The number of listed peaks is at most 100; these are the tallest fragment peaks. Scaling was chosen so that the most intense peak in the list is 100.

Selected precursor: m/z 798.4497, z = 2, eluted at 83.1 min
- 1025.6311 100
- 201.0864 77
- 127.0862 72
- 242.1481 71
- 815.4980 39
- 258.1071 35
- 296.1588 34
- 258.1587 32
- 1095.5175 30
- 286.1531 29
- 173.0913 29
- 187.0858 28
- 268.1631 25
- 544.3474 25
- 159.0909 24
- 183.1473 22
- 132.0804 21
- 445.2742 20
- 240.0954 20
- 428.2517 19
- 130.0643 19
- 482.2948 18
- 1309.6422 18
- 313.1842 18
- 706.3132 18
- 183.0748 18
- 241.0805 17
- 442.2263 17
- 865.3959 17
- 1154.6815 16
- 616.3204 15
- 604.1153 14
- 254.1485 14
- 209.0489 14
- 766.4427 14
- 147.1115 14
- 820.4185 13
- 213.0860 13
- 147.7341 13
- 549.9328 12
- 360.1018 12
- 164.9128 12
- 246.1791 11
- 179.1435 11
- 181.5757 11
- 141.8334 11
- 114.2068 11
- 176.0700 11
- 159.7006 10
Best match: EALQEPIGTIVNAIK
Confidence: secure
Calculated mass: 1594.8930 Da
Bonds covered: 7 of 14
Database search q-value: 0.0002
Source protein: Cell shape-determining protein MreB (mreB, A0A0K2G8L5)
Residues: 255-269
Organism: Nitrospira moscoviensis
Precursor neutral mass: 1594.885 Da
Order not fixed by the main ion series: E1-A2, L3-Q4, P6-I7, G8-I10, N12-I14
Explained peaks:
ion	m/z
y1	147.1115
y4	445.2742
y5	544.3474
y8	815.4980
y10	1025.6311
y11	1154.6815
b2	201.0864
b4	442.2263
y4-NH3	428.2517
b2-H2O	183.0748
b3-H2O	296.1588
b8-H2O	820.4185
a2	173.0913
internal-PIG	268.1631
internal-ALQ	313.1842
internal-PIGTI	482.2948

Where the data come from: Sample origin: Nitrospira moscoviensis. Conditions of this sample: run type: fraction series; strain: M-1; genome: NZ_CP011801.1; material: cells; medium: NOB mineral salts medium with nitrite; setting: membrane bioreactor, steady state; extract: soluble protein fraction, high pH reversed-phase fractionated; fraction: high pH fraction 5. Protease for the digest: trypsin. What were the spectra measured on? Q Exactive.